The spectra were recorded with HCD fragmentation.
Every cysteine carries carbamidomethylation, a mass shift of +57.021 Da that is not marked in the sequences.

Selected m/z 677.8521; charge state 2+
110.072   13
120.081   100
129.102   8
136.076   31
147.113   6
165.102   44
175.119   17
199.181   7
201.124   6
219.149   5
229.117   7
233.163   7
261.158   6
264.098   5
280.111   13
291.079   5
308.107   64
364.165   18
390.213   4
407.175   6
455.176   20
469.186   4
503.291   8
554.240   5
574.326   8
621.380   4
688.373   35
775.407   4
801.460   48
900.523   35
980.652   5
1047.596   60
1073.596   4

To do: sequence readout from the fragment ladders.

The precursor sits at m/z 677.8521 with charge 2+, so the neutral mass is 1353.690 Da.

Series: y; read from: C-terminus; start: water plus a proton (19.018):
y1 175.119: +156.101 = R
y3 390.213: +215.094 = perhaps N + T, or Q + S (order unknown)
y4 503.291: +113.078 = L/I
y5 574.326: +71.035 = A
y6 688.373: +114.047 = N
y7 801.460: +113.087 = L/I
y8 900.523: +99.063 = V
y9 1047.596: +147.073 = F
What remains between the final y ion and the whole peptide (MH+)? 307.10 = perhaps C(+57.02) + F (order unknown)

b ladder as read from the N-terminus, with a proton (1.007) as the base:
b2 308.107: +307.100 = perhaps C(+57.02) + F (order unknown)
b3 455.176: +147.069 = F
b4 554.240: +99.064 = V

From these steps alone: [307.100 Da]FVLNAL[215.094 Da]R. Each L may be isoleucine.

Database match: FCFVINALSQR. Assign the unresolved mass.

307.100: FC[Carbamidomethyl], 307.099 by calculation
215.094: SQ, 215.091 by calculation
Its calculated mass is 1353.686 Da, and the precursor gives 1353.690.

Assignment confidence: firm
Peak assignments: {"175.119": "y1", "390.213": "y3", "503.291": "y4", "574.326": "y5", "688.373": "y6", "801.460": "y7", "900.523": "y8", "1047.596": "y9", "308.107": "b2", "455.176": "b3", "554.240": "b4", "280.111": "a2", "201.124": "LS internal", "407.175": "CFV internal", "120.081": "immonium F"}